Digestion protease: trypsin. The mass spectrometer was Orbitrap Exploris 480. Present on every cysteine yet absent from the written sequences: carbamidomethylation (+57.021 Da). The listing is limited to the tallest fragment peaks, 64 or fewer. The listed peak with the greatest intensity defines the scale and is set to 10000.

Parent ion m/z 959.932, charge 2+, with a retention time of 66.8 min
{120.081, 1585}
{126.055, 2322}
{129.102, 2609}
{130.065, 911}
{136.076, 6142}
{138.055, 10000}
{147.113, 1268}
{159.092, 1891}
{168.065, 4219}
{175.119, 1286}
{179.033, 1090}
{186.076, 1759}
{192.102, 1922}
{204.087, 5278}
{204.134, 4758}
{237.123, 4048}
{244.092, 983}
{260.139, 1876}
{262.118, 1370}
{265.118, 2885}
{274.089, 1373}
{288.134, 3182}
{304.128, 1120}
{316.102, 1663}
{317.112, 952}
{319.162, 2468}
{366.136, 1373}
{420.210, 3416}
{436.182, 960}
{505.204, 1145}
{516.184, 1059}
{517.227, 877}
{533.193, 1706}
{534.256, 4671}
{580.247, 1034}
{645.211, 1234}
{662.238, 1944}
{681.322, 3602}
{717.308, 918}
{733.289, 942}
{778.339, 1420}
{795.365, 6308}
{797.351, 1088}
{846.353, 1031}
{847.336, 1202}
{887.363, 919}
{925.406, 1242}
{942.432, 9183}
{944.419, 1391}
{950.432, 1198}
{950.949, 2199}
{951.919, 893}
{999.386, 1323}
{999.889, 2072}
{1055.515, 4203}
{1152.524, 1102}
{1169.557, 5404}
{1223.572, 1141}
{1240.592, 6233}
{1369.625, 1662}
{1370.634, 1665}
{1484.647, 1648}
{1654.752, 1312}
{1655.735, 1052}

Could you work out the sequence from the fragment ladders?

For precursor m/z 959.932 and charge 2+: neutral mass 1917.849 Da.

Stepping through the y ions from the C-terminus, beginning from water plus a proton (19.018):
y1 147.113: +128.095 = K
y2 204.134: +57.021 = G
y3 319.162: +115.028 = perhaps D
y4 420.210: +101.048 = T
y5 534.256: +114.046 = N
y6 681.322: +147.066 = F
y7 795.365: +114.043 = N
y8 942.432: +147.067 = F
y9 1055.515: +113.083 = L/I
y10 1169.557: +114.042 = N
y11 1240.592: +71.035 = A
y12 1369.625: +129.033 = E
y 1654.752: +285.127 = perhaps E + R (order unknown)
MH+ minus the last y ion: 264.10 = perhaps T + Y (order unknown)

b series (read from the N-terminus; start 1.007, a proton):
b2 265.118: +264.111 = perhaps T + Y (order unknown)
b4 436.182: +171.064 = perhaps G + N (order unknown)

Given the precursor mass, the b ion at 436.182 and the y ion at 1369.625 break bonds that are 114.06 apart: N

From these steps alone: [gap 264.111][gap 171.064]NEANLFNFNT[gap 115.028]GK. L stands for leucine or isoleucine, which have the same mass.

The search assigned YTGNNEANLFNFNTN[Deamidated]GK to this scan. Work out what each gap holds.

- YT: calculated 264.111, observed 264.111
- GN: calculated 171.064, observed 171.064
- N[Deamidated]: calculated 115.027, observed 115.028
The whole peptide comes to 1917.849 Da, against 1917.849 measured.

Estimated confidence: very high, 99%
Fragment matches:
120.08,imm F
129.10,y1-H2O+
136.08,imm Y
147.11,y1+
204.13,y2+
237.12,a2+
244.09,int NE
262.12,int FN
265.12,b2+
304.13,b3-H2O+
319.16,y3+
420.21,y4+
436.18,b4+
517.23,y5-NH3+
533.19,b5-NH3+
534.26,y5+
662.24,b6-NH3+
681.32,y6+
733.29,b7-NH3+
778.34,y7-NH3+
795.37,y7+
925.41,y8-NH3+
942.43,y8+
1055.52,y9+
1152.52,y10-NH3+
1169.56,y10+
1223.57,y11-NH3+
1240.59,y11+
1369.63,y12+
1370.63,y12+ M+1
1654.75,y15+